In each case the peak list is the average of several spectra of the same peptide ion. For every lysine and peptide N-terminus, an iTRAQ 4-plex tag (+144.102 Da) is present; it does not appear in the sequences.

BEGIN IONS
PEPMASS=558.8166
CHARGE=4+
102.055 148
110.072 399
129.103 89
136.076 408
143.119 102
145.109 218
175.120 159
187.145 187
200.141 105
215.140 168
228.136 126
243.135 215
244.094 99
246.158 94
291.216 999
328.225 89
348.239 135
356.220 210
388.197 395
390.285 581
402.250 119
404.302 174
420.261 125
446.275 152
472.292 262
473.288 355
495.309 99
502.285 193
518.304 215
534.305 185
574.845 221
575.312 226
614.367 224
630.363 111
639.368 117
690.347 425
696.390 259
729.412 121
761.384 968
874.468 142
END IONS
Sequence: ENIININEIKEEDVK [0.99]
Molecular formula: C89[13C]9H166N23[15N]3O32; Theoretical neutral mass: 2231.2374 Da; Intensity explained: 43%; Cleavages seen: 9 of 14; Order not shown by the fragments: E1-N2, K10-D13
Annotated peaks: 291.216 y1, 390.285 y2, 518.304 y6(2+), 574.845 y7(2+), 639.368 y8(2+), 696.390 y9(2+), 502.285 y10(3+), 388.197 b2, 614.367 b4, 630.363 y8-H2O(2+), 246.158 a1, 473.288 a3, 102.055 imm. E, 145.109 cleaved tag

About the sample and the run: The sample analysed here came from Plasmodium falciparum. For these spectra the fragmentation method was HCD.